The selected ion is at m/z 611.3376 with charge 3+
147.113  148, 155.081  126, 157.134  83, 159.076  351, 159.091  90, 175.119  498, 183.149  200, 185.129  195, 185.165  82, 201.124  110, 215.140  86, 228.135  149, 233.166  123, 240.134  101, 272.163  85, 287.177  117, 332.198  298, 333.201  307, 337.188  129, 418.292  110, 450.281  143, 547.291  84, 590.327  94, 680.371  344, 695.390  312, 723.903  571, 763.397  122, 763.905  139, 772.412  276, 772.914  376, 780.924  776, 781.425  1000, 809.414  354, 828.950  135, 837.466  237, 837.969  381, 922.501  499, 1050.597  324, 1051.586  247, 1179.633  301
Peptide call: SAINGPIEKLETEFKR
Posterior probability: 99%
Runners-up: none found
Mods: none
Calculated mass: 1830.9840 Da
Matched intensity: 75%
Bonds covered: 11 of 15
Observed mass: 1830.991 Da
Assignments: [(175.119, "y1"), (450.281, "y3"), (680.371, "y5"), (809.414, "y6"), (922.501, "y7"), (1050.597, "y8"), (1179.633, "y9"), (590.327, "y9 2+"), (695.390, "y11 2+"), (723.903, "y12 2+"), (780.924, "y13 2+"), (837.466, "y14 2+"), (159.076, "b2"), (272.163, "b3"), (772.412, "y13-NH3 2+"), (828.950, "y14-NH3 2+"), (155.081, "GP internal"), (157.134, "AI-CO internal"), (185.129, "AI internal"), (228.135, "IN internal"), (772.914, "y13-NH3 2+ iso1"), (781.425, "y13 2+ iso1"), (837.969, "y14 2+ iso1")]

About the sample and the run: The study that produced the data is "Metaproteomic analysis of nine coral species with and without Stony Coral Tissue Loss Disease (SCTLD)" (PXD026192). Conditions of this sample: organism: Pseudodiploria strigosa; material: coral nubbin (tissue with skeleton). Proteins were cut into peptides with trypsin. Acquired on Orbitrap Fusion Lumos.